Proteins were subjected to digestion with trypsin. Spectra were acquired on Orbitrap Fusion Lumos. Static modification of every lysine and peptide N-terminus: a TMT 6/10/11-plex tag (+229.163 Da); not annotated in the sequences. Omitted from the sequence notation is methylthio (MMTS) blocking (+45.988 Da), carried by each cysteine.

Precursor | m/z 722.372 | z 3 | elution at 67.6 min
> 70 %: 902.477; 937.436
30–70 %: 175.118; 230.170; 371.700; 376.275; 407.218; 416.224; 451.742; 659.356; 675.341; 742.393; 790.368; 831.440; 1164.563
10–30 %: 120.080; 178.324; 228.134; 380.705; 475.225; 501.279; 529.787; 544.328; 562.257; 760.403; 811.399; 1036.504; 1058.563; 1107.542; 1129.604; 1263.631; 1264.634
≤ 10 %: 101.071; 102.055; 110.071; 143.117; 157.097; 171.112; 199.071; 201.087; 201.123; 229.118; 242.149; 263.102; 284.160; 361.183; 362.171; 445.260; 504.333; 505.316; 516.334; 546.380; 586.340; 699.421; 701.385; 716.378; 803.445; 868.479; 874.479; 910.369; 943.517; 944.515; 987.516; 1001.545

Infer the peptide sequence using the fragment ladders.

From precursor m/z 722.372 and charge 3+, the neutral mass comes to 2164.094 Da.

The y series is read from the C-terminus and starts from water plus a proton (19.018):
y1 175.118: +156.100 = R
y 361.183: +186.065 = a gap that could be W, or A + D, or E + G
y 475.225: +114.042 = N
y 562.257: +87.032 = S
y 675.341: +113.084 = L/I
y 790.368: +115.027 = D
y 937.436: +147.068 = F
y 1036.504: +99.068 = V
y 1107.542: +71.038 = A
y 1164.563: +57.021 = G
y 1263.631: +99.068 = V
What is left from the last y ion to MH+: 901.47 = an unread stretch

b ladder, starting at 1.007 for a proton, read from the N-terminus:
b 445.260: +444.253 = a gap that could be N + T, or Q + S, after taking off the terminal +229.16
b 544.328: +99.068 = V
b 659.356: +115.028 = D
b 760.403: +101.047 = T
b 831.440: +71.037 = A
b 902.477: +71.037 = A
b 1001.545: +99.068 = V
b 1058.563: +57.018 = G
b 1129.604: +71.041 = A

These singly charged ions give only part of the sequence: [gap 444.253]VDTAAVGAVFDLSN[gap 186.065]R. L stands for leucine or isoleucine, which have the same mass.

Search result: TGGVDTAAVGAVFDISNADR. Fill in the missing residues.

The gap of 444.253 is [TMT6plex]-TGG, calculated 444.254.
The gap of 186.065 is AD, calculated 186.064.
Its calculated mass is 2164.096 Da, and the precursor gives 2164.094.

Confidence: near certain
Fragment ions: 120.080 = imm(F); 143.117 = int AV-CO; 157.097 = int GV; 171.112 = int AV; 175.118 = y1; 201.123 = int IS; 228.134 = int AVG; 229.118 = int DI; 230.170 = tag ion; 242.149 = int AAV; 263.102 = int FD; 361.183 = y3; 362.171 = int VFD; 445.260 = b3; 475.225 = y4; 516.334 = a4; 544.328 = b4; 562.257 = y5; 659.356 = b5; 675.341 = y6; 742.393 = b6-H2O; 760.403 = b6; 790.368 = y7; 803.445 = a7; 811.399 = y16^2; 831.440 = b7; 874.479 = a8; 902.477 = b8; 937.436 = y8; 1001.545 = b9; 1036.504 = y9; 1058.563 = b10; 1107.542 = y10; 1129.604 = b11; 1164.563 = y11; 1263.631 = y12; 1264.634 = y12 M+1